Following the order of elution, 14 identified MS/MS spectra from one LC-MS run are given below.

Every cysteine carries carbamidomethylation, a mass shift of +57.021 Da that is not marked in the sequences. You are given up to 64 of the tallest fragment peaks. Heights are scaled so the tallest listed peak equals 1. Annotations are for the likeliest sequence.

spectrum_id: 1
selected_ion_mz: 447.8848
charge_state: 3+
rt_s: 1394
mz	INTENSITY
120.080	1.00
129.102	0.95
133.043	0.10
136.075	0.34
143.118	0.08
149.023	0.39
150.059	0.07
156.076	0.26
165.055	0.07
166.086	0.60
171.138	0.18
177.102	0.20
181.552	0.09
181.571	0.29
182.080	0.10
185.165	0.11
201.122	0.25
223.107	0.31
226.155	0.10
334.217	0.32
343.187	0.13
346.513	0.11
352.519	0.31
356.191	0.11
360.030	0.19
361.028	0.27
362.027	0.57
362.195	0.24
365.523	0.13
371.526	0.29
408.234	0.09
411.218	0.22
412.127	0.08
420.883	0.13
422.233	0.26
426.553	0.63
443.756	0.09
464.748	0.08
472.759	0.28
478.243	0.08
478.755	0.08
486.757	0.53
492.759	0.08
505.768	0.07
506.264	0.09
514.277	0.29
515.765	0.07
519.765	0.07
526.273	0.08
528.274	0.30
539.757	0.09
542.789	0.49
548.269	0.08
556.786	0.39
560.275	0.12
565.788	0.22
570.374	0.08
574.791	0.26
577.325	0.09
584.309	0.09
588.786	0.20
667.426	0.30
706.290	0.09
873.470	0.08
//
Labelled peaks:
mz,ion
166.086,y1 +F
223.107,y2 +G
422.233,b6²⁺
486.757,b7²⁺ +E
560.275,b8²⁺ +M[Oxidation]
588.786,b9²⁺ +G
584.309,b4-NH3
478.243,b7-NH3²⁺
426.553,parent-CH4SO³⁺
120.080,immonium F
133.043,immonium C(cam)
What it could be:
1. RRCKLEEM[Oxidation]GF, good, 90%
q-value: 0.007; Measured neutral mass: 1340.633 Da; Order not shown by the fragments: R1-E6

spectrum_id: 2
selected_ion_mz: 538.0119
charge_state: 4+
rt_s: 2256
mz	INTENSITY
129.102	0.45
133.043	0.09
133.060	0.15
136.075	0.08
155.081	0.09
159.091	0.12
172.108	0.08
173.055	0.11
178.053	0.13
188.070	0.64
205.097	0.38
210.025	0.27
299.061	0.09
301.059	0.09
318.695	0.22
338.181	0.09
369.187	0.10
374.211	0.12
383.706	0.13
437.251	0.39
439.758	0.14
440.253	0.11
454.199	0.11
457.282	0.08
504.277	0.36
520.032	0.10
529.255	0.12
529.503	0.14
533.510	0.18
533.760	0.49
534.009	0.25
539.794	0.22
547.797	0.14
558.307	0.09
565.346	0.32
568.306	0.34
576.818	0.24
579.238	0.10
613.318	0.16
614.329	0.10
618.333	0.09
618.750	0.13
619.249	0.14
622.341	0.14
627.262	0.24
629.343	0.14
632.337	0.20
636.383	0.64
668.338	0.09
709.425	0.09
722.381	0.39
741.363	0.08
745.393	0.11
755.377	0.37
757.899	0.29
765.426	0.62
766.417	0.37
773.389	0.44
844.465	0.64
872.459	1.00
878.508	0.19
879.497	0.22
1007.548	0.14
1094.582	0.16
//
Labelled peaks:
mz,ion
338.181,y2 +RY
437.251,y3 +V
565.346,y4 +K
636.383,y5 +A
318.695,y5²⁺
765.426,y6 +E
878.508,y7 +I
439.758,y7²⁺
1007.548,y8 +E
504.277,y8²⁺
1094.582,y9 +S
547.797,y9²⁺
613.318,y10²⁺ +M
374.211,y6-H2O²⁺
668.338,y11-H2O²⁺
454.199,b8-NH3²⁺
627.262,b11-H2O²⁺
172.108,a2
533.510,parent-H2O⁴⁺
533.760,parent-NH3⁴⁺
133.043,immonium C(cam)
136.075,immonium Y
534.009,parent-NH3⁴⁺ M+1
What it could be:
1. QAHKNCGQMSEIEAKVRY, firm, 99%
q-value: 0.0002; Protein's organism: Homo sapiens; Measured neutral mass: 2148.018 Da; Order not shown by the fragments: Q1-Q8, R17-Y18

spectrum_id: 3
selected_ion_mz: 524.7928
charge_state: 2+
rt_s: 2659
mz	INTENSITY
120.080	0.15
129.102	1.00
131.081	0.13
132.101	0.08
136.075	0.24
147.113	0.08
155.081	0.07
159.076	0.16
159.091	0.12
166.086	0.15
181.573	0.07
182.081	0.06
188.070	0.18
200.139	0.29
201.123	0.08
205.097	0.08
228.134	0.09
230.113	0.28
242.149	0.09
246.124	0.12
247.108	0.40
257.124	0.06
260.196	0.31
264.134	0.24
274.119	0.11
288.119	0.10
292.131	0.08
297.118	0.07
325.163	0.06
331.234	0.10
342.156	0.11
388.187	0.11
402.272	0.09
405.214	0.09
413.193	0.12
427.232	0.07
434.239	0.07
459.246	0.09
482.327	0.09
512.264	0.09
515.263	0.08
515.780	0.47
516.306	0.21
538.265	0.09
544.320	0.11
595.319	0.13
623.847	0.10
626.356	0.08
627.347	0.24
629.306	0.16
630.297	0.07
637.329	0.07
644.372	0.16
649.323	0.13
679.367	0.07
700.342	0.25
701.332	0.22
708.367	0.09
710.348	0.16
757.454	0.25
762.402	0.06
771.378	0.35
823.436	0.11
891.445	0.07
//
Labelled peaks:
mz,ion
132.101,y1 +L
260.196,y2 +K
331.234,y3 +A
402.272,y4 +A
516.306,y5 +N
644.372,y6 +Q
757.454,y7 +L
292.131,b2 +QY
405.214,b3 +L
459.246,b8²⁺
627.347,y6-NH3
274.119,b2-H2O
388.187,b3-NH3
515.263,b4-H2O
629.306,b5-H2O
630.297,b5-NH3
700.342,b6-H2O
701.332,b6-NH3
771.378,b7-H2O
264.134,a2
515.780,parent-H2O²⁺
200.139,int(AK)
242.149,int(LQ)
257.124,int(NAA)
427.232,int(LQNA)
136.075,immonium Y
What it could be:
1. QYLQNAAKL, firm, 99%
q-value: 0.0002; Protein's organism: Homo sapiens; Measured neutral mass: 1047.571 Da; Order not shown by the fragments: Q1-Y2

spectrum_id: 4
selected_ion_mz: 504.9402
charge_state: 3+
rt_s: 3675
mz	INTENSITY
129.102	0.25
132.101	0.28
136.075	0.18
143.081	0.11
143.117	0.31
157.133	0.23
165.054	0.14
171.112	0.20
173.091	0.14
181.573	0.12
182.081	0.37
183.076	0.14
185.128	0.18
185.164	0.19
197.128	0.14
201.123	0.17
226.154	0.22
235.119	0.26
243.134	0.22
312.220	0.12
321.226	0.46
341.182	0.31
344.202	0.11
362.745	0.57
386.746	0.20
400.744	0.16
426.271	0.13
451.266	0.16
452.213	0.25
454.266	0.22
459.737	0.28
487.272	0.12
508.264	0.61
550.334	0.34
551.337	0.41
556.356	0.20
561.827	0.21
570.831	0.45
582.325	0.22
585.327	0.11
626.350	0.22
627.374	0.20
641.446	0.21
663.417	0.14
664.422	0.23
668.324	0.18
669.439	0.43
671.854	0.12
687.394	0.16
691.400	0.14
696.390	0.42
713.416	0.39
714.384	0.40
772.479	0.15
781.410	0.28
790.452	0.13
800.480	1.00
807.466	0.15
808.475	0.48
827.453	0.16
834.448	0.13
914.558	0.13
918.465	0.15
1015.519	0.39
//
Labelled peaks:
mz,ion
182.081,y1 +Y
668.324,y6
781.410,y7 +I
918.465,y8 +H
459.737,y8²⁺
1015.519,y9 +P
508.264,y9²⁺
671.854,y12²⁺ +IVD
171.112,b2 +VA
143.117,a2
136.075,immonium Y
What it could be:
1. VAIVDPHIKVDSGY, good, 90%
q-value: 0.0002; Protein's organism: Homo sapiens; Measured neutral mass: 1511.799 Da; Order not shown by the fragments: V1-A2, I3-D5, K9-G13

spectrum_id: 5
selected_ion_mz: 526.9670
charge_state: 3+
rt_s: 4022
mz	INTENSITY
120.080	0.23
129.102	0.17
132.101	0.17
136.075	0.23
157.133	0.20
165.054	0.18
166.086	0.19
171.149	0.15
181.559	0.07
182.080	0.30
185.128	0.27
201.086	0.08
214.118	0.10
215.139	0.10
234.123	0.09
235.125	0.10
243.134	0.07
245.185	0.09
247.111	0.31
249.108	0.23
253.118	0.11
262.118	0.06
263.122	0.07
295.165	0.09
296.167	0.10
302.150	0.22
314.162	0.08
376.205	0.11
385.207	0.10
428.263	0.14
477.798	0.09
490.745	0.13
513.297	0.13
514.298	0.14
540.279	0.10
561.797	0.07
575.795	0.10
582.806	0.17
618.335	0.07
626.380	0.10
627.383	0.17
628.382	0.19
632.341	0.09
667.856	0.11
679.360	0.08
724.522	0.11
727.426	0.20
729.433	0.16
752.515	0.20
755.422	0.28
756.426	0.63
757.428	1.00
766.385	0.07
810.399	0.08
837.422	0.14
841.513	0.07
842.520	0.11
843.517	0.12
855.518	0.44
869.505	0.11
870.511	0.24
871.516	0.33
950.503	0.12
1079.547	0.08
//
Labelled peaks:
mz,ion
132.101,y1 +L
245.185,y2 +L
185.128,b2 +LA
385.207,b4 +AE
582.806,b11²⁺
632.341,b12²⁺ +V
667.856,b13²⁺ +A
157.133,a2
What it could be:
1. LAAELSKEGHQVALL, good, 90%
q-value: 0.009; Measured neutral mass: 1577.879 Da; Order not shown by the fragments: L1-A2, A3-E4, L5-Q11

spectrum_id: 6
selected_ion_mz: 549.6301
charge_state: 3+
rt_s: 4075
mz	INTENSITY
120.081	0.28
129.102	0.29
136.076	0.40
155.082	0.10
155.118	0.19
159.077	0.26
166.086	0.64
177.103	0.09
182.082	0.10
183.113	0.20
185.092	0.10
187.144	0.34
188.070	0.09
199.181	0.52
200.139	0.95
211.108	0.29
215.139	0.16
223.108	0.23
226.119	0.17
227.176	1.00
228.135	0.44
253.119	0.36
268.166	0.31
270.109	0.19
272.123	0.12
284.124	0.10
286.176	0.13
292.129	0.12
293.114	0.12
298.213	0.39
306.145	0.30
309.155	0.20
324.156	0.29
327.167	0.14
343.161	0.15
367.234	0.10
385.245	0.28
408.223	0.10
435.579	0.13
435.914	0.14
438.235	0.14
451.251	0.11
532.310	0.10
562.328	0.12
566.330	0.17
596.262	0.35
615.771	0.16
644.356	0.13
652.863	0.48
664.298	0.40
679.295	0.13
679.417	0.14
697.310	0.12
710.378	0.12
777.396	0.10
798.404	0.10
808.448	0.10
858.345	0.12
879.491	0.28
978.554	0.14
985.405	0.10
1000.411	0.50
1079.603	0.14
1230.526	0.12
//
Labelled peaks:
mz,ion
182.082,y1 +Y
438.235,y3 +KQ
566.330,y4 +K
679.417,y5 +I
808.448,y6 +E
879.491,y7 +A
978.554,y8 +V
1079.603,y9 +T
652.863,y12²⁺ +PGA
435.579,y12³⁺
710.378,y13²⁺ +D
228.135,b2 +NL
343.161,b3 +D
292.129,y2-H2O
293.114,y2-NH3
644.356,y12-NH3²⁺
211.108,b2-NH3
200.139,a2
226.119,int(PGA)
270.109,int(DPG)
327.167,int(PGAT)
136.076,immonium Y
435.914,y12³⁺ M+1
What it could be:
1. NLDPGATVAEIKKQY, firm, 99%
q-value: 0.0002; Protein's organism: Homo sapiens; Measured neutral mass: 1645.868 Da; Order not shown by the fragments: N1-L2, P4-A6, K13-Q14

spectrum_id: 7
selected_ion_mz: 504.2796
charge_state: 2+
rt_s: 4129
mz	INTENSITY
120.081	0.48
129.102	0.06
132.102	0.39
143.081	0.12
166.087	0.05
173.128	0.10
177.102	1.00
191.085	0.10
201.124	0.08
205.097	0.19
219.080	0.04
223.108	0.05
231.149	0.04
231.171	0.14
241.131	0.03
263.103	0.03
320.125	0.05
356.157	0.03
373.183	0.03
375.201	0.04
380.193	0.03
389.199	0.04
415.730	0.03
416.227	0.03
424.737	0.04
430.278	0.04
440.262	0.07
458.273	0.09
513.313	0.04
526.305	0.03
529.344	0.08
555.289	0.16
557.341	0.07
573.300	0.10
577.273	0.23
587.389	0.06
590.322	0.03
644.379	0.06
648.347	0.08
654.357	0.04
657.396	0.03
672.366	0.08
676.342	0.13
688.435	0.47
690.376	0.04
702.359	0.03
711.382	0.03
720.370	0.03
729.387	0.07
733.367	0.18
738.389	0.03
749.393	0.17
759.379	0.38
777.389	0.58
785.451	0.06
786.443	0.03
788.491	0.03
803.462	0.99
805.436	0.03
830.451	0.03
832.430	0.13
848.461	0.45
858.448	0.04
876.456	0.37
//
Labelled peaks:
mz,ion
132.102,y1 +L
231.171,y2 +V
587.389,y5 +RVT
688.435,y6 +T
803.462,y7 +D
205.097,b2 +GF
320.125,b3 +D
577.273,b5 +TR
676.342,b6 +V
777.389,b7 +T
389.199,b7²⁺
876.456,b8 +V
785.451,y7-H2O
786.443,y7-NH3
759.379,b7-H2O
380.193,b7-H2O²⁺
858.448,b8-H2O
177.102,a2
648.347,a6
749.393,a7
848.461,a8
173.128,int(VT-CO)
201.124,int(VT)
263.103,int(FD)
373.183,int(DTR)
458.273,int(TRVT)
120.081,immonium F
What it could be:
1. GFDTRVTVL, firm, 99%
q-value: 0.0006; Protein's organism: Homo sapiens; Measured neutral mass: 1006.545 Da; Order not shown by the fragments: G1-F2

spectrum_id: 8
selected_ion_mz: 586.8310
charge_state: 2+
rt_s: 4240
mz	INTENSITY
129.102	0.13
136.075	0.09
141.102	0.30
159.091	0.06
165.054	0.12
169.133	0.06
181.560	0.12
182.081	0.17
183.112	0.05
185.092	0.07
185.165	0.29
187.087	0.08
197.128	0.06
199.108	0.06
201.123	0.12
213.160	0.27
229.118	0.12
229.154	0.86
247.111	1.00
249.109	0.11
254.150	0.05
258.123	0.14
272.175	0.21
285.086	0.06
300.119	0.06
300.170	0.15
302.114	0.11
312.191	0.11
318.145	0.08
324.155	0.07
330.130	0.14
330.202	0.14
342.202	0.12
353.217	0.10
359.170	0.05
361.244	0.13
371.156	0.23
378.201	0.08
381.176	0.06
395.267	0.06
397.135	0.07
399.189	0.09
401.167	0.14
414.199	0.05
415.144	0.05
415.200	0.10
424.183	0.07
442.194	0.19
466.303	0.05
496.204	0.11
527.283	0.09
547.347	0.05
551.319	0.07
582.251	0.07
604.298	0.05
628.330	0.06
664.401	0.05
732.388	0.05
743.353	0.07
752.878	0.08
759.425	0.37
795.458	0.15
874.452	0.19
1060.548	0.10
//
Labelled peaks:
mz,ion
182.081,y1 +Y
378.201,y3 +PV
604.298,y5 +PE
732.388,y6 +K
229.118,b2 +LD
342.202,b3 +L
795.458,b7
201.123,a2
136.075,immonium Y
What it could be:
1. LDLVKPEPVY, good, 90%
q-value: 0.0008; Protein's organism: Homo sapiens; Measured neutral mass: 1171.647 Da; Order not shown by the fragments: L1-D2, P6-E7, P8-V9

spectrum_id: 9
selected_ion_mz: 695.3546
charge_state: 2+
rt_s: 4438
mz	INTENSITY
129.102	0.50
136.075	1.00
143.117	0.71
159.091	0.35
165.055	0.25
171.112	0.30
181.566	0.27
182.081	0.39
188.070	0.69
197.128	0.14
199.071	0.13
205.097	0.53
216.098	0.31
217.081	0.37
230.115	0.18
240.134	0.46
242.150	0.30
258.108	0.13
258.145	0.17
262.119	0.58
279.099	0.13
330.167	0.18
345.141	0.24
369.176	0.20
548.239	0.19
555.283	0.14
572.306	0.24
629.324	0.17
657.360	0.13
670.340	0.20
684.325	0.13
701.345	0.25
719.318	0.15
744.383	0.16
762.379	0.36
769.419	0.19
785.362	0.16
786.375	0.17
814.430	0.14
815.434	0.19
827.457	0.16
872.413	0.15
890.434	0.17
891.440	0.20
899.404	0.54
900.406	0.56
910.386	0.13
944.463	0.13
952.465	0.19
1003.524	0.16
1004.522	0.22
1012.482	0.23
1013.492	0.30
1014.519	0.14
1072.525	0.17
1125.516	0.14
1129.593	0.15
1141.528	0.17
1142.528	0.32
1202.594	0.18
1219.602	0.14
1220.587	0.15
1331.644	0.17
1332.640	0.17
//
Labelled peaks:
mz,ion
205.097,y1 +W
262.119,y2 +G
762.379,y7
890.434,y8 +Q
1003.524,y9 +L
1219.602,y11 +SE
171.112,b2 +GI
258.145,b3 +S
827.457,b8
240.134,b3-H2O
369.176,b4-H2O
143.117,a2
330.167,int(ISE)
159.091,immonium W
What it could be:
1. GISELQKASVDGW, firm, 99%
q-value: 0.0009; Protein's organism: Homo sapiens; Measured neutral mass: 1388.695 Da; Order not shown by the fragments: G1-I2, K7-A8, S9-D11

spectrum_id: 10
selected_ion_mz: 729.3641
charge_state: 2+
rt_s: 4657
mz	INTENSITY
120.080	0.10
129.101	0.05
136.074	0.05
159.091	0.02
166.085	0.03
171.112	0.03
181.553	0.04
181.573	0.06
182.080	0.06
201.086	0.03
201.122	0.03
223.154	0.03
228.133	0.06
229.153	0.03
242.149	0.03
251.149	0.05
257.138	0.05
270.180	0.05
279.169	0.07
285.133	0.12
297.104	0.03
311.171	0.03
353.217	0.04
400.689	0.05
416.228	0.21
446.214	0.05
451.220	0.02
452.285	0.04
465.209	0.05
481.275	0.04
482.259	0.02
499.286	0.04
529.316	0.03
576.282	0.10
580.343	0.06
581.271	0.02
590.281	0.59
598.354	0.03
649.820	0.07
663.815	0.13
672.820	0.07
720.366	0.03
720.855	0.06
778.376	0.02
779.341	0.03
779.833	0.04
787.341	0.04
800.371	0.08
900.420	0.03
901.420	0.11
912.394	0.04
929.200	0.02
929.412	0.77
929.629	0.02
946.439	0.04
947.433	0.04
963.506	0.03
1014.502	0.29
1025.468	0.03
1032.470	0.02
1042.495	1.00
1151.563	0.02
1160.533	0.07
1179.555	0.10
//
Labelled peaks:
mz,ion
279.169,y2 +FL
416.228,y3 +H
529.316,y4 +I
446.214,b4
800.371,b8
400.689,b8²⁺
929.412,b9 +E
465.209,b9²⁺
1042.495,b10 +I
1179.555,b11 +H
590.281,b11²⁺
663.815,b12²⁺ +F
912.394,b9-NH3
1025.468,b10-NH3
581.271,b11-H2O²⁺
901.420,a9
1014.502,a10
1151.563,a11
720.855,parent-NH3²⁺
201.086,int(EA)
223.154,int(IH-CO)
251.149,int(IH)
257.138,int(HF-CO)
285.133,int(HF)
120.080,immonium F
What it could be:
1. RGMTPGEAEIHFL, firm, 99%
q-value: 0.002; Protein's organism: Homo sapiens; Measured neutral mass: 1456.714 Da; Order not shown by the fragments: R1-T4, P5-A8

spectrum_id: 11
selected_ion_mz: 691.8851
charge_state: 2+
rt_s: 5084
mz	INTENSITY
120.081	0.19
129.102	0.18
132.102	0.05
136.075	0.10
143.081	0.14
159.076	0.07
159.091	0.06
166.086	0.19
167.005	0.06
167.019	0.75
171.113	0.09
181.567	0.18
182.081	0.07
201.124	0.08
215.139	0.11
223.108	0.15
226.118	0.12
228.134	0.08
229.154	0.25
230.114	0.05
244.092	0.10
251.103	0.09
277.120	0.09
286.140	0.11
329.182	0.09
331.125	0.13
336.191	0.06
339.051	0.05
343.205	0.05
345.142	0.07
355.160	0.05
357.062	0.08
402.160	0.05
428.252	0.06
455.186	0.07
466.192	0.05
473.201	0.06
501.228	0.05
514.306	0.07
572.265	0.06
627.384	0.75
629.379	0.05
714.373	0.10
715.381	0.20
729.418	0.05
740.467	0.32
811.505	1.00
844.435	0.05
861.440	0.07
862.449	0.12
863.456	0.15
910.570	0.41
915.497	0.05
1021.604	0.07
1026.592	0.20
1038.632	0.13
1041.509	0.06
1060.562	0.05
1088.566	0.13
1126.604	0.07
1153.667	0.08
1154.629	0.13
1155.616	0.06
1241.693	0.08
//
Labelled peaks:
mz,ion
132.102,y1 +L
627.384,y5
740.467,y6 +L
811.505,y7 +A
910.570,y8 +V
1038.632,y9 +Q
1153.667,y10 +D
143.081,b2 +AA
230.114,b3 +S
345.142,b4 +D
473.201,b5 +Q
572.265,b6 +V
1021.604,y9-NH3
455.186,b5-H2O
331.125,int(SDQ)
402.160,int(ASDQ)
What it could be:
1. AASDQVALPRELL, firm, 99%
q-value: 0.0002; Protein's organism: Homo sapiens; Measured neutral mass: 1381.756 Da; Order not shown by the fragments: P9-L12

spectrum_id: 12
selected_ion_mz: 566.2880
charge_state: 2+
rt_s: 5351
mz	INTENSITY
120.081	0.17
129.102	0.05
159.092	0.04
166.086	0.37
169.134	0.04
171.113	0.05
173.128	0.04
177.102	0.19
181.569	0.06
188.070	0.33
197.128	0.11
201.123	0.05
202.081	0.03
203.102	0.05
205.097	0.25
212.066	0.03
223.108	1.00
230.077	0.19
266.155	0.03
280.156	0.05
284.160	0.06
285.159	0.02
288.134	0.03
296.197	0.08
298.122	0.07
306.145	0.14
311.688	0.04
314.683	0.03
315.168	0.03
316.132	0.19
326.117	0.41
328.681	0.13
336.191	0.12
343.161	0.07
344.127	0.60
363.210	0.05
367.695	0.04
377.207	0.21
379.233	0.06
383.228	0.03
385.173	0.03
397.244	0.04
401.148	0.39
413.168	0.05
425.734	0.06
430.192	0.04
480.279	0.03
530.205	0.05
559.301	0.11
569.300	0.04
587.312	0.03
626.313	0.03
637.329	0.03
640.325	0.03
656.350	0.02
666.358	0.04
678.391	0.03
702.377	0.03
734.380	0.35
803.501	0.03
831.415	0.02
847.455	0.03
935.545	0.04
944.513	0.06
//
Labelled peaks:
mz,ion
205.097,y1 +W
306.145,y2 +T
702.377,y6
230.077,b2 +DN
343.161,b3 +L
430.192,b4 +S
626.313,b6 +PV
288.134,y2-H2O
212.066,b2-H2O
413.168,b4-NH3
202.081,a2
315.168,a3
159.092,immonium W
What it could be:
1. DNLSPVVTTW, good, 90%
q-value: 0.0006; Protein's organism: Homo sapiens; Measured neutral mass: 1130.561 Da; Order not shown by the fragments: D1-N2, P5-V6, V7-T8

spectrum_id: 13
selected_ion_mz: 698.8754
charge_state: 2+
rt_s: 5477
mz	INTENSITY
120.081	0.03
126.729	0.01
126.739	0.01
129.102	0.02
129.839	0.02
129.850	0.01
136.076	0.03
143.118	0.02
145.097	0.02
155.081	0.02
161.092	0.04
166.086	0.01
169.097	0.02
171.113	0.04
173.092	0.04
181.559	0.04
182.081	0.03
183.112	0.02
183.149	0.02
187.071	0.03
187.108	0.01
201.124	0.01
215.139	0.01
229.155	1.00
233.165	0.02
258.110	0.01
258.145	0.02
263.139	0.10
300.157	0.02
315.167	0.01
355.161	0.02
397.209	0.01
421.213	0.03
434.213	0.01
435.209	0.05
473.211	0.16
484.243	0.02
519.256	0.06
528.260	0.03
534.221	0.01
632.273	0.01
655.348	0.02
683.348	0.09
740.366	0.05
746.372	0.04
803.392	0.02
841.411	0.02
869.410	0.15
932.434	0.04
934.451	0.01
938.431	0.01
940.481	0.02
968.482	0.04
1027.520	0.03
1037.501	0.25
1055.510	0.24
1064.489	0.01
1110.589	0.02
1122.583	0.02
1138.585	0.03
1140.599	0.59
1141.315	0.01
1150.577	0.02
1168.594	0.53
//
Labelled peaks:
mz,ion
229.155,y2 +PL
473.211,b4
683.348,b6 +PI
740.366,b7 +G
869.410,b8 +E
435.209,b8²⁺
968.482,b9 +V
1055.510,b10 +S
528.260,b10²⁺
1168.594,b11 +I
1037.501,b10-H2O
519.256,b10-H2O²⁺
1150.577,b11-H2O
655.348,a6
841.411,a8
940.481,a9
1027.520,a10
1140.599,a11
143.118,int(IG-CO)
169.097,int(VS-H2O)
171.113,int(IG)
183.112,int(SI-H2O)
187.071,int(GE)
187.108,int(VS)
201.124,int(SI)
300.157,int(IGE)
397.209,int(PIGE)
What it could be:
1. SRNDPIGEVSIPL, firm, 99%
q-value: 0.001; Protein's organism: Homo sapiens; Measured neutral mass: 1395.736 Da; Order not shown by the fragments: S1-D4, P5-I6, P12-L13

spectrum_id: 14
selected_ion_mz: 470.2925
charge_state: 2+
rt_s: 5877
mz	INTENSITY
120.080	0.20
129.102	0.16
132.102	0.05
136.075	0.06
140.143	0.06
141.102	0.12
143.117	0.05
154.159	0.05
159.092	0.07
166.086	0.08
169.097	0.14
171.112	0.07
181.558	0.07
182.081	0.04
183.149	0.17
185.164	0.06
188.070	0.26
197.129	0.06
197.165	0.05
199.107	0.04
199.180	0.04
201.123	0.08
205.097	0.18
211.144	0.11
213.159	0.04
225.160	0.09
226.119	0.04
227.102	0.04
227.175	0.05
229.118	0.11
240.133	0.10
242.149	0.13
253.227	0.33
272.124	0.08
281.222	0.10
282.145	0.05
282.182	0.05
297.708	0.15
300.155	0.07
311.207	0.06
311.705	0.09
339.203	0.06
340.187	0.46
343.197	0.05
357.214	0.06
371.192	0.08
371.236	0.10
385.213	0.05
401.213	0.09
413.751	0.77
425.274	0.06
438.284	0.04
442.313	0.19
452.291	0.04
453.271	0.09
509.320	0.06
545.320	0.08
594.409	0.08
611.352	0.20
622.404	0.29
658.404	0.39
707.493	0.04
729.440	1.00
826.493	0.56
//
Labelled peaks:
mz,ion
205.097,y1 +W
545.320,y4 +RAL
658.404,y5 +I
729.440,y6 +A
826.493,y7 +P
413.751,y7²⁺
211.144,b2 +LP
282.182,b3 +A
622.404,b6 +IRA
311.705,b6²⁺
183.149,a2
594.409,a6
141.102,int(PA-CO)
169.097,int(PA)
438.284,int(PAIR)
509.320,int(PAIRA)
159.092,immonium W
What it could be:
1. LPAIRALW, firm, 99%
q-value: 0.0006; Protein's organism: Homo sapiens; Measured neutral mass: 938.570 Da; Order not shown by the fragments: R5-A6

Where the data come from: Species sampled: Homo sapiens. Digestion: chymotrypsin. Mass spectrometer: Orbitrap Eclipse. Fragmentation method: HCD.